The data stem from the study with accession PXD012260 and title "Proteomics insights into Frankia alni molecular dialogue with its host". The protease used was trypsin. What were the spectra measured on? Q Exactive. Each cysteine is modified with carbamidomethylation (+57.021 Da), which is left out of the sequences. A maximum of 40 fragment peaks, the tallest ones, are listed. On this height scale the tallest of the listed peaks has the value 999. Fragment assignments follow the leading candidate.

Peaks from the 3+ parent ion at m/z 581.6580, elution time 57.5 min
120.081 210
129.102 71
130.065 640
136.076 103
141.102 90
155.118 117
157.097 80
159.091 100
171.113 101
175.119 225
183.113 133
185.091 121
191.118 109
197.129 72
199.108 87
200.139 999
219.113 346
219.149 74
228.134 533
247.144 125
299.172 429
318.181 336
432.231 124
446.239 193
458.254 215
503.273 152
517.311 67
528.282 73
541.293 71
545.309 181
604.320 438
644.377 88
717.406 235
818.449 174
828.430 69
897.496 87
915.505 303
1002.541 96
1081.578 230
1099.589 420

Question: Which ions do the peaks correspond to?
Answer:
120.081  immonium F
157.097  int(PS-CO)
159.091  immonium W
171.113  int(PT-CO)
175.119  y1
185.091  int(PS)
191.118  int(AF-CO)
197.129  int(VP)
199.108  int(PT)
200.139  a2
219.113  int(AF)
219.149  int(FV-CO)
228.134  b2
247.144  int(FV)
299.172  b3
318.181  int(AFV)
432.231  y3
446.239  b4
458.254  y8++
503.273  y4
517.311  a5
528.282  b5-NH3
541.293  y10-H2O++
545.309  b5
604.320  y5
644.377  b6
717.406  y6
818.449  y7
897.496  y8-H2O
915.505  y8
1002.541  y9
1081.578  y10-H2O
1099.589  y10

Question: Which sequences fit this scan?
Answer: NIAFVVPSPTITAAWR (confidence 99%)

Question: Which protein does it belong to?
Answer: Isochorismatase-like domain-containing protein (FRAAL3166, Q0RKZ5), residues 195 to 210.

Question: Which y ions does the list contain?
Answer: y1, y3, y4, y5, y6, y7, y8, y9 and y10.

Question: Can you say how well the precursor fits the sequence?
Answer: The deviation from the calculated m/z of 581.6578 is +0.4 ppm.